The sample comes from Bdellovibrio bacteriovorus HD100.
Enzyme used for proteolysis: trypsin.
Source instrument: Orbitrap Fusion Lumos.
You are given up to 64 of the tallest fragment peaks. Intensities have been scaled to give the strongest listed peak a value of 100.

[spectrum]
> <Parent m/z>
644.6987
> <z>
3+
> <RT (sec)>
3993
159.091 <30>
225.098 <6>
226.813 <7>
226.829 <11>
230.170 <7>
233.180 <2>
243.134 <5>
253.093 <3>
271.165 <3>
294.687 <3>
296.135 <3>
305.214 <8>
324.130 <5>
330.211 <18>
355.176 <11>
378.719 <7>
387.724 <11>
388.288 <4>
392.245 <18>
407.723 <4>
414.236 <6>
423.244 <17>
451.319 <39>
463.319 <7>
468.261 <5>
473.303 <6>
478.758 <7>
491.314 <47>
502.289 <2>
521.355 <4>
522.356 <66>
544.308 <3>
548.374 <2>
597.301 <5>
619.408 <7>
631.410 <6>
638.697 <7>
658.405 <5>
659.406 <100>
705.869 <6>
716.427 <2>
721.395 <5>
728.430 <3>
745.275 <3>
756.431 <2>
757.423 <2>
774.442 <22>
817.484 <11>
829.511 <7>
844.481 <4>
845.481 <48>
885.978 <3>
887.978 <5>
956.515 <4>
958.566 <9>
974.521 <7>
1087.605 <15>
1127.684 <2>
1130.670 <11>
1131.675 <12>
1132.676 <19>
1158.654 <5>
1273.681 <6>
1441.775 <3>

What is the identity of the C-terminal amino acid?
It is lysine (K).

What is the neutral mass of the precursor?
With 1.00728 as the proton mass, (m/z − 1.00728) × 3 = 1931.074 Da.

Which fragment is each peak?
451.319: y_1; 522.356: y_2; 330.211: y_3^2; 774.442: y_4; 387.724: y_4^2; 423.244: y_5^2; 974.521: y_6; 544.308: y_7^2; 1441.775: y_10; 721.395: y_10^2; 392.245: b_1; 491.314: b_2; 659.406: b_4; 845.481: b_5; 958.566: b_6; 1087.605: b_7; 1158.654: b_8; 1273.681: b_9; 705.869: b_10^2; 756.431: y_4-18; 378.719: y_4-18^2; 414.236: y_5-18^2; 956.515: y_6-18; 478.758: y_6-18^2; 473.303: b_2-18; 463.319: a_2; 631.410: a_4; 817.484: a_5; 638.697: p-18^3; 225.098: int(DH-28); 243.134: int(LE); 253.093: int(DH); 324.130: int(ADH); 355.176: int(PAW); 468.261: int(PAWL); 597.301: int(PAWLE); 159.091: immonium W; 305.214: intact tag

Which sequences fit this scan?
[+304.2071]-SVPAWLEADHAK[+304.2071]
How sure: almost certain

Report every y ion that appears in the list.
y1, y2, y3, y4, y5, y6, y7 and y10.

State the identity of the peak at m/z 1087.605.
The ion at m/z 1087.605 is b_7, corresponding to the first 7 residues (SVPAWLE), charge 1+.

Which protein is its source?
Small ribosomal subunit protein uS4A (rpsD1, Q6MJ35), residues 168 to 179.